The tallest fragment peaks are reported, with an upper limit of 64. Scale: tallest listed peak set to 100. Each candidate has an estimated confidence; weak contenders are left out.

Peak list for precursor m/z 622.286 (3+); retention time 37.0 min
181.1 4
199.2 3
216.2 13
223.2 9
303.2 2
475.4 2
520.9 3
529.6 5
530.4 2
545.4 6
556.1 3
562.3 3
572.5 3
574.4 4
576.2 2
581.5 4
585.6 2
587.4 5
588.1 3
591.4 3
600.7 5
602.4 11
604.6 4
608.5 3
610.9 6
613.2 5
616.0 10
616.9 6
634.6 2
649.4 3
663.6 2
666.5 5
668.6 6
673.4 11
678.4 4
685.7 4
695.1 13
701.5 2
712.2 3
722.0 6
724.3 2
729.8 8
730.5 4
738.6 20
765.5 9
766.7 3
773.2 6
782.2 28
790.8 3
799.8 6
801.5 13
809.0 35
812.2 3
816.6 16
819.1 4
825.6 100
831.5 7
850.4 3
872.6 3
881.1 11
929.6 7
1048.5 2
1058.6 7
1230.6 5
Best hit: SQSSSGTGDEKQAGPWSR
Chance of being right: 0.99
Elemental formula: C75H117N25O31
Share of listed intensity explained: 56%
Bonds covered: 12 of 17
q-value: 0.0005
From protein: 26S proteasome non-ATPase regulatory subunit 2 (PSMD2, A0ABM5G406)
Position in protein: 19-36
Order not shown by the fragments: S1-Q2, G8-D9, P15-R18
Interpreted peaks:
- 825.6: y16++
- 782.2: y15++
- 738.6: y14++
- 816.6: y16-H2O++
- 695.1: y13++
- 216.2: b2
- 801.5: y7
- 673.4: y6
- 602.4: y5
- 616.0: y11++
- 729.8: y14-H2O++ or y14-NH3++
- 1058.6: y9
- 929.6: y8
- 545.4: y4
- 666.5: y12++
- 1230.6: y11
- 199.2: b2-NH3
- 303.2: b3

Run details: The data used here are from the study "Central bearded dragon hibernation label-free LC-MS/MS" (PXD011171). The sample originates from Pogona vitticeps. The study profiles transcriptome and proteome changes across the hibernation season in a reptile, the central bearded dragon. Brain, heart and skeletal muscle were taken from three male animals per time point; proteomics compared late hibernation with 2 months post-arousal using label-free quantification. Proteins were cut into peptides with trypsin. The spectra were recorded on Orbitrap Fusion Lumos. Fragment tolerance: 0.5 m/z.